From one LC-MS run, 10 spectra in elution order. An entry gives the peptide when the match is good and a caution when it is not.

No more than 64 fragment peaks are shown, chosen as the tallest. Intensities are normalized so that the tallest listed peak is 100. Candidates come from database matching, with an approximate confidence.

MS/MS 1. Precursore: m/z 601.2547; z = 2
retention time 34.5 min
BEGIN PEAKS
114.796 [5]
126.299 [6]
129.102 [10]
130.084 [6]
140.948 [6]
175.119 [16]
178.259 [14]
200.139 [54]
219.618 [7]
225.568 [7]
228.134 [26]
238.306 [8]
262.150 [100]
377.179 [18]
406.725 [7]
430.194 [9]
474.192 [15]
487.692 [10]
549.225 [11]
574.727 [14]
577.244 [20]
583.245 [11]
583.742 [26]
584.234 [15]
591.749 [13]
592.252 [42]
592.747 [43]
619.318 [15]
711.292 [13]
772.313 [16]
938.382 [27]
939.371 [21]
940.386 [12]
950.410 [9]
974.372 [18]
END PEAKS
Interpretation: NLSDEKNDSR, carrying an aluminium ion in place of three protons (+23.958 Da) at an undetermined site
How sure: 0.90
Measured neutral mass: 1200.495 Da
Peak labels: 175.12: y1+ | 200.14: a2+ | 228.13: b2+ | 262.15: y2+ | 377.18: y3+ | 430.19: b4+ | 474.19: y4-NH3+ | 487.69: y8++ | 592.25: p-H2O++ | 592.75: p-NH3++ | 619.32: y5+ | 711.29: b6+ | 772.31: y6+ | 974.37: y8+

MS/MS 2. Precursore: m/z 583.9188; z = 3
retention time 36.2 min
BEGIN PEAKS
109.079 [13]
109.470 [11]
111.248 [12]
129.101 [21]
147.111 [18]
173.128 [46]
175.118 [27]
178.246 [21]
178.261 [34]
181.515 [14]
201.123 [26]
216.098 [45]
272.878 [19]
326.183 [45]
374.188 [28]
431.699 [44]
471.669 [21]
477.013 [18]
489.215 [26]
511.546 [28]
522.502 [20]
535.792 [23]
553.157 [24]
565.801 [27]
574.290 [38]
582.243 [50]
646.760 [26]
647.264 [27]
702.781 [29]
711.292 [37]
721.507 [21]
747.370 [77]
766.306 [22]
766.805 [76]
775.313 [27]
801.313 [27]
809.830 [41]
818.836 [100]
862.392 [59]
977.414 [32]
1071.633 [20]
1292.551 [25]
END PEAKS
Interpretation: ISQEEGEDN[Deamidated]GGEDNKK
How sure: 0.99
Precursor mass error: +0.5 ppm
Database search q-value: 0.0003
Measured neutral mass: 1748.735 Da
Stretches of unproven order: G6-E7, G10-K15
Peak labels: 129.10: y1-H2O+ | 147.11: y1+ | 173.13: a2+ | 201.12: b2+ | 216.10: SQ internal | 374.19: y7++ | 431.70: y8++ | 489.22: y9++ | 582.24: y11++ | 646.76: y12++ | 647.26: y12++ iso1 | 702.78: y13-NH3++ | 711.29: y13++ | 747.37: y7+ | 766.31: y14-H2O++ | 766.81: y14-NH3++ | 775.31: y14++ | 809.83: y15-H2O++ | 818.84: y15++ | 862.39: y8+ | 977.41: y9+

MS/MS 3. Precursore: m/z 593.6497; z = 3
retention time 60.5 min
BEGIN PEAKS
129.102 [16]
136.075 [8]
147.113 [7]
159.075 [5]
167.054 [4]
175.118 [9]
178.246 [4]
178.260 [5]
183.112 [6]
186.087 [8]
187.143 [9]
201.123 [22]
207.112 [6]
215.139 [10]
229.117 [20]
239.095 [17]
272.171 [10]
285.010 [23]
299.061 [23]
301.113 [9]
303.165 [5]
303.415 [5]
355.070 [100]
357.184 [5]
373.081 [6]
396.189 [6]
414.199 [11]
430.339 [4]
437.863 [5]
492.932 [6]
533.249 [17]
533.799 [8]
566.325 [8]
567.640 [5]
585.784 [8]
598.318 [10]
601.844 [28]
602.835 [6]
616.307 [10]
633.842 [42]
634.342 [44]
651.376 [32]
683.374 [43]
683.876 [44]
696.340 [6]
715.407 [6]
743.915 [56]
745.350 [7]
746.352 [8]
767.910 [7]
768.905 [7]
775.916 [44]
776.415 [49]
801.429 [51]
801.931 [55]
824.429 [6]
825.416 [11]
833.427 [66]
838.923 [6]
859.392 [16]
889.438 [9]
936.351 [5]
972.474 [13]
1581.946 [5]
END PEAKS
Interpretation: IN[Deamidated]GQVAERPQHLIM[Oxidation]R
How sure: 0.99
Precursor mass error: +0.9 ppm
Measured neutral mass: 1777.927 Da
Stretches of unproven order: G3-Q4, R8-H11, L12-M14
Peak labels: 175.12: y1+ | 201.12: a2+ | 229.12: b2+ | 301.11: N[Deamidated]GQ internal | 396.19: b4-H2O+ | 414.20: b4+ | 533.80: y8++ | 566.33: y9-CH4SO++ | 598.32: y9++ | 601.84: y10-CH4SO++ | 616.31: b11++ | 633.84: y10++ | 634.34: y10++ iso1 | 651.38: y11-CH4SO++ | 683.37: y11++ | 683.88: y11++ iso1 | 743.92: y13-CH4SO++ | 775.92: y13++ | 776.42: y13++ iso1 | 801.43: y14-CH4SO++ | 801.93: y14-CH4SO++ iso1 | 824.43: y14-H2O++ | 833.43: y14++

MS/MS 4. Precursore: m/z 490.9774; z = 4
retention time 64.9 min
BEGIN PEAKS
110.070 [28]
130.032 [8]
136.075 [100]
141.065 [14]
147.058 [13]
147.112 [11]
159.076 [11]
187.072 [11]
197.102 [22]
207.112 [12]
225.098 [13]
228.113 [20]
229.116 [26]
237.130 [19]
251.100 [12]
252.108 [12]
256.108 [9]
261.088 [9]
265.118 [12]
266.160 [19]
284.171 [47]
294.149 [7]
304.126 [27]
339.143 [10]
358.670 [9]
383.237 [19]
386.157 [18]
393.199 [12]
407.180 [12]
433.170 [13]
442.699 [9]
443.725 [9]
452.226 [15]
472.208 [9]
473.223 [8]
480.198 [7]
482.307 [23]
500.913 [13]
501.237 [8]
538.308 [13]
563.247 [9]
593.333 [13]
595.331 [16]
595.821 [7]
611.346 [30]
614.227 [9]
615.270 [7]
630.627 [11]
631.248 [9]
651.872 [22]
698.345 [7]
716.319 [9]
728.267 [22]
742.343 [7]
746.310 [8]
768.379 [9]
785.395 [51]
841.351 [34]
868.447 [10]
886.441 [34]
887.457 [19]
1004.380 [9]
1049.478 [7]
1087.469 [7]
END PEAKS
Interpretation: not identified
Measured neutral mass: 1959.880 Da

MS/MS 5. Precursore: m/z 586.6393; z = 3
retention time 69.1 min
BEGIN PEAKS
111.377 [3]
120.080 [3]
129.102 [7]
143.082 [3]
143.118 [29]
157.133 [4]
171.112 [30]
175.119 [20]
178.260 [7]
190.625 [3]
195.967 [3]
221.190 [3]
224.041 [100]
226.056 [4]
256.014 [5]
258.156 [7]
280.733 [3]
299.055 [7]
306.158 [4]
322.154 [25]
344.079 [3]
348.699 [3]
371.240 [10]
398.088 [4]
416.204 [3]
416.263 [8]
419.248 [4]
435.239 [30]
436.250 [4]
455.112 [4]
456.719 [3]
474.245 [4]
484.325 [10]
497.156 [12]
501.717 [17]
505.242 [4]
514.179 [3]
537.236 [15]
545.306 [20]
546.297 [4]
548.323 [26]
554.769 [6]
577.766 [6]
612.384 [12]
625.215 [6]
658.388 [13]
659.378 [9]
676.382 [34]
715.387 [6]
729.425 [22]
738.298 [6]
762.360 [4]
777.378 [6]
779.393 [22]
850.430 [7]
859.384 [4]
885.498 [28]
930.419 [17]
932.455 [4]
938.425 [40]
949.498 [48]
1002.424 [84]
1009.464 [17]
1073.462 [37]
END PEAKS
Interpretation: AAQTDKDEAVALEIQR
How sure: 0.90
Precursor mass error: +0.3 ppm
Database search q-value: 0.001
Measured neutral mass: 1756.896 Da
Stretches of unproven order: Q3-E8, I14-Q15
Peak labels: 143.08: b2+ | 175.12: y1+ | 416.26: y3+ | 545.31: y4+ | 658.39: y5+ | 729.43: y6+ | 859.38: b8+ | 930.42: b9+

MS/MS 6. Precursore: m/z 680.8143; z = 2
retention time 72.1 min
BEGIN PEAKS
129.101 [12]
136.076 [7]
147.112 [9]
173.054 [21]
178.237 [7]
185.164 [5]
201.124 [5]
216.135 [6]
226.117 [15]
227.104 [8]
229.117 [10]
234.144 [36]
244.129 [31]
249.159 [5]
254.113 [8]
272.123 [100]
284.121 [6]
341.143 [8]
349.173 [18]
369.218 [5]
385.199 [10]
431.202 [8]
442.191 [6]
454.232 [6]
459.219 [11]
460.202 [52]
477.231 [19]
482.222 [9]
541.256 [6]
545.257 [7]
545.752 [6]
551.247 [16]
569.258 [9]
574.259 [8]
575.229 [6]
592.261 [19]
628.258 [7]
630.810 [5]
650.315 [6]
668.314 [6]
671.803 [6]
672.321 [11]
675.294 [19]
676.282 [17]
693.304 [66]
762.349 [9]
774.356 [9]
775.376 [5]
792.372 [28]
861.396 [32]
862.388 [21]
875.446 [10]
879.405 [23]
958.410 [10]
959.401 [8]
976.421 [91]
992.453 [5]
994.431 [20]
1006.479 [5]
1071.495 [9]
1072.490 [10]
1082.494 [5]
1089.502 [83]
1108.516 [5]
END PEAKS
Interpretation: DGVLD[Dehydrated]SVTDQDSK
How sure: 0.70
Could also be: DGVLDS[Dehydrated]VTDQDSK 0.20
Measured neutral mass: 1359.614 Da
Peak labels for the first candidate: 129.10: y1-H2O+ | 147.11: y1+ | 173.05: b2+ | 201.12: VT internal | 216.14: y2-H2O+ | 234.14: y2+ | 244.13: a3+ | 254.11: b3-H2O+ | 272.12: b3+ | 284.12: D[Dehydrated]SV internal | 349.17: y3+ | 431.20: y8-H2O++ | 454.23: a5+ | 459.22: y4-H2O+ | 460.20: y4-NH3+ | 477.23: y4+ | 482.22: b5+ | 545.26: y10++ | 551.25: b6-H2O+ | 569.26: b6+ | 575.23: y5-NH3+ | 592.26: y5+ | 650.32: b7-H2O+ | 668.31: b7+ | 671.80: p-H2O++ | 675.29: y6-H2O+ | 676.28: y6-NH3+ | 693.30: y6+ | 774.36: y7-H2O+ | 792.37: y7+ | 861.40: y8-H2O+ | 862.39: y8-NH3+ | 879.41: y8+ | 958.41: y9-H2O+ | 959.40: y9-NH3+ | 976.42: y9+ | 994.43: b10-H2O+ | 1071.50: y10-H2O+ | 1072.49: y10-NH3+ | 1089.50: y10+

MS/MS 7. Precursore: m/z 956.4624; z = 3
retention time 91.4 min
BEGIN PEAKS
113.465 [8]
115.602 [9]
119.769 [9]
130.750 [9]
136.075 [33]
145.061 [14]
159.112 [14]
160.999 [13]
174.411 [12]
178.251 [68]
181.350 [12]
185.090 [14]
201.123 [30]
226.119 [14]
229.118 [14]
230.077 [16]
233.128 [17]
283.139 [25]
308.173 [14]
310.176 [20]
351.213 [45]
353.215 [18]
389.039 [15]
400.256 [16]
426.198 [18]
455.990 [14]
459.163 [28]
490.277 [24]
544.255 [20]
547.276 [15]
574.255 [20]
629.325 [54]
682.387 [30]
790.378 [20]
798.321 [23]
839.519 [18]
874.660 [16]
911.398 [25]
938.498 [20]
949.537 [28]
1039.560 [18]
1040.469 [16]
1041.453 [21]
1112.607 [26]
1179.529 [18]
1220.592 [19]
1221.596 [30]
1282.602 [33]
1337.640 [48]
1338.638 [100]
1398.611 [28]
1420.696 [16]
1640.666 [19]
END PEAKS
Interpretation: KLSAPGQPGLYIDQDELEIDEDEYK picked at isotope +2
How sure: 0.90
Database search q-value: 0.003
Measured neutral mass: 2866.365 Da (M+2 peak)
Stretches of unproven order: K1-A4, P5-Q7, P8-L10, D13-E18, D20-E23, Y24-K25
Peak labels: 136.08: Y immonium | 310.18: y2+ | 400.26: b4+ | 682.39: b7+ | 798.32: y6+ | 911.40: y7+ | 949.54: b10+ | 1112.61: b11+ | 1640.67: y13+

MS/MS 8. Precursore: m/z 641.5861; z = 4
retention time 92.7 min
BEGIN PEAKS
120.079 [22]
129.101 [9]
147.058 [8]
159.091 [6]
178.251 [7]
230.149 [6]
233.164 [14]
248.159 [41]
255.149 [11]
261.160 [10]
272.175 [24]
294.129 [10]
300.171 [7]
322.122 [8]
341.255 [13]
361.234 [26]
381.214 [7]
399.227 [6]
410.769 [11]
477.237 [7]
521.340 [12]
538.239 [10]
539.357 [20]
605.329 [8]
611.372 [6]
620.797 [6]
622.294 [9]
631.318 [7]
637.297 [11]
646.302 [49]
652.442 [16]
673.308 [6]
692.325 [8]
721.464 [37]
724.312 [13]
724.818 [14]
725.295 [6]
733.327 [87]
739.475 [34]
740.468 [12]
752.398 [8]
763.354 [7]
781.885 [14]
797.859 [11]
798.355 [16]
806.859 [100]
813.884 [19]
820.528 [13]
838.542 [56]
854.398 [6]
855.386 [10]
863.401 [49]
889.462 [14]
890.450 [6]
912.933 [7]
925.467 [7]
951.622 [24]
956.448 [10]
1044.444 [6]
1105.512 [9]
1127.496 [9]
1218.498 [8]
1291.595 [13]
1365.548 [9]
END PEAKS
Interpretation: KVLPTLSVLFC[+71.0371]GETDHFKNDTK
How sure: 0.40
Could also be: something else 0.60
Measured neutral mass: 2562.315 Da
Peak labels: 120.08: F immonium | 129.10: y1-H2O+ | 230.15: y2-H2O+ | 233.16: LF-CO internal | 248.16: y2+ | 261.16: LF internal | 294.13: FC[+71.0371]-CO internal | 322.12: FC[+71.0371] internal | 341.26: b3+ | 361.23: b7-H2O++ | 399.23: PTLS internal | 410.77: b8-H2O++ | 477.24: y4+ | 521.34: b5-H2O+ | 538.24: y13+++ | 539.36: b5+ | 605.33: y5+ | 637.30: y11-H2O++ | 646.30: y11++ | 652.44: b6+ | 721.46: b7-H2O+ | 724.31: y12-H2O++ | 724.82: y12-NH3++ | 733.33: y12++ | 739.48: b7+ | 752.40: y6+ | 797.86: y13-H2O++ | 798.36: y13-NH3++ | 806.86: y13++ | 820.53: b8-H2O+ | 838.54: b8+ | 854.40: y14-H2O++ | 863.40: y14++ | 889.46: y7+ | 912.93: y15++ | 951.62: b9+ | 956.45: y16++ | 1105.51: y9+ | 1291.60: y11+

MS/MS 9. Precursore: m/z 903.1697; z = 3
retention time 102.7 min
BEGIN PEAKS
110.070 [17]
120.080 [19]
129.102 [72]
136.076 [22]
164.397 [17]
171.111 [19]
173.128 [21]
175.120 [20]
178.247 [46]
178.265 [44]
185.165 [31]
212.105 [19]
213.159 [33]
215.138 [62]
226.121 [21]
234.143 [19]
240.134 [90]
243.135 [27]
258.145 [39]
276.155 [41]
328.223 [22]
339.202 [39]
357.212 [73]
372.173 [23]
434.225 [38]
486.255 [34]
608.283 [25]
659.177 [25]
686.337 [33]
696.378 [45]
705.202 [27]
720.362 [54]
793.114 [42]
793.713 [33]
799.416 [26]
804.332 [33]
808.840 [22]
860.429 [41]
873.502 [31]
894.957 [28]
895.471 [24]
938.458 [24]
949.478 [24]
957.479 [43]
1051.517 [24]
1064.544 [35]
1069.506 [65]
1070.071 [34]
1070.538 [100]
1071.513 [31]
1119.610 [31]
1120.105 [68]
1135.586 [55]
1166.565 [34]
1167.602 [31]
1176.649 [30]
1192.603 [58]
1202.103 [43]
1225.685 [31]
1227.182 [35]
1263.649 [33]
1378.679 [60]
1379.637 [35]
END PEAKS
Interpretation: EKVIVILTDVYGNKFN[Deamidated]NVLLTADK
How sure: 0.75
Could also be: EKVIVILTDVYGN[Deamidated]KFNNVLLTADK 0.10; something else 0.15
Measured neutral mass: 2706.487 Da
Peak labels for the first candidate: 120.08: F immonium | 129.10: y1-H2O+ | 136.08: Y immonium | 240.13: b2-H2O+ | 258.15: b2+ | 328.22: ILT internal | 339.20: b3-H2O+ | 357.21: b3+ | 434.23: y4+ | 486.26: y9-NH3++ | 799.42: y14++ | 873.50: y8+ | 1070.07: y19++ | 1119.61: y20++ | 1120.11: y20++ iso1 | 1135.59: y10+ | 1225.69: y22++

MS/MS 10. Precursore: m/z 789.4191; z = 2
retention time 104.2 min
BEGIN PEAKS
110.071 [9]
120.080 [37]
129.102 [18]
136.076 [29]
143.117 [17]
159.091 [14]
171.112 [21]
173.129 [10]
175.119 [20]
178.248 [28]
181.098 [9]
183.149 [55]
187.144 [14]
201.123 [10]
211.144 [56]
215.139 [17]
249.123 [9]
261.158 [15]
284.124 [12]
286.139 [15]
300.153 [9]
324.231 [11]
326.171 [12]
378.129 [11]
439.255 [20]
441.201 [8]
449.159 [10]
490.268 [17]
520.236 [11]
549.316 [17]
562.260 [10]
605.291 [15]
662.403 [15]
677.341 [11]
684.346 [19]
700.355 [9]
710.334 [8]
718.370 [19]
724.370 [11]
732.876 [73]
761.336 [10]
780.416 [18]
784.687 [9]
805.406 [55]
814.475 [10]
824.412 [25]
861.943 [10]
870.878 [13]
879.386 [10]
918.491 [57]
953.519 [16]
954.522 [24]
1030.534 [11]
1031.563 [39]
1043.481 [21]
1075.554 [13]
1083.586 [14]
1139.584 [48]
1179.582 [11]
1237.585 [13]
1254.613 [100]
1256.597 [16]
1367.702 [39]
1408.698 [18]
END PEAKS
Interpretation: LPLN[Deamidated]GEYQIFNLR
How sure: 0.99
Precursor mass error: -0.8 ppm
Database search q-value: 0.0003
Measured neutral mass: 1576.824 Da
Stretches of unproven order: G5-E6, Y7-Q8, F10-L12
Peak labels: 120.08: F immonium | 136.08: Y immonium | 175.12: y1+ | 183.15: a2+ | 211.14: b2+ | 261.16: IF internal | 286.14: LN[Deamidated]G internal | 324.23: b3+ | 326.17: PLN[Deamidated] internal | 439.26: b4+ | 549.32: y4+ | 662.40: y5+ | 684.35: y11++ | 724.37: y12-NH3++ | 732.88: y12++ | 780.42: p-H2O++ | 953.52: y7+ | 1139.58: y9+ | 1237.59: y10-NH3+ | 1254.61: y10+ | 1367.70: y11+

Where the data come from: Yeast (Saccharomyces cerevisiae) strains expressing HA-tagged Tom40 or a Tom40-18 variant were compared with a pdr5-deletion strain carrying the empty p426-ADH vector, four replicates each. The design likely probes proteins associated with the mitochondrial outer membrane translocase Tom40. The sample: organism: Saccharomyces cerevisiae. Enzyme: trypsin. The peptide ions were fragmented by HCD.